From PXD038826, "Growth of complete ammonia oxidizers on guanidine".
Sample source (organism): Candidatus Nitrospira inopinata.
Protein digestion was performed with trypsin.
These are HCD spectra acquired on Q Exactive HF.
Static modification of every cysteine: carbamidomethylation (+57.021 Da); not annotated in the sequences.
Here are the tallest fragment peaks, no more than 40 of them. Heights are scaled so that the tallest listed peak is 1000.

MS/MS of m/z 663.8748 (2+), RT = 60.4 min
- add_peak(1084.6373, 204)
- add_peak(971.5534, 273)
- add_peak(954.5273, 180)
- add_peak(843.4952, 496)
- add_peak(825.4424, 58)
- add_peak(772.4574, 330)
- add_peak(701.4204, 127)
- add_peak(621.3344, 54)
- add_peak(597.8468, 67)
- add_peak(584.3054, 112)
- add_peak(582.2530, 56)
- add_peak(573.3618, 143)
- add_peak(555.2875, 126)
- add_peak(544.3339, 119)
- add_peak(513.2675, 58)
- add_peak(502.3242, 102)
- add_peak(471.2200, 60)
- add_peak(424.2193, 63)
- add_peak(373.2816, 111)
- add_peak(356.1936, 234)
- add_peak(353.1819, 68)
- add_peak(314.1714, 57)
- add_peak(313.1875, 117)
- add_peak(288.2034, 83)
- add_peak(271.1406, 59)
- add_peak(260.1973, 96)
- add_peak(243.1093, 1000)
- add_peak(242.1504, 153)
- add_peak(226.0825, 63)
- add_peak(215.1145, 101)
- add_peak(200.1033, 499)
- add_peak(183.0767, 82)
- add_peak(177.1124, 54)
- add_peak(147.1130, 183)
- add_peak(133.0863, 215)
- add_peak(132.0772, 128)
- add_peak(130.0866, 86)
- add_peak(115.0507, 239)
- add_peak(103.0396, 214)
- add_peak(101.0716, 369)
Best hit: (carb)-AQLQAAQAELIK, probability 85%
PTMs: carbamylation on the N-terminus
Molecular formula: C57H99N17O19
Calculated mass: 1325.7303 Da
Matched intensity: 79%
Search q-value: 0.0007
Organism: Candidatus Nitrospira
Precursor neutral mass: 1325.735 Da
Matched peaks:
- Imm-Q, 101.0716
- b1, 115.0507
- y1-NH3, 130.0866
- y1, 147.1130
- int. QA, 200.1033
- a2, 215.1145
- b2-NH3, 226.0825
- int. QL, 242.1504
- b2, 243.1093
- y2, 260.1973
- int. QAA, 271.1406
- int. LQA, 313.1875
- int. AEL, 314.1714
- b3, 356.1936
- y3, 373.2816
- y4, 502.3242
- b5, 555.2875
- y5, 573.3618
- y11-H2O²⁺, 597.8468
- y6, 701.4204
- y7, 772.4574
- y8, 843.4952
- y9-NH3, 954.5273
- y9, 971.5534
- y10, 1084.6373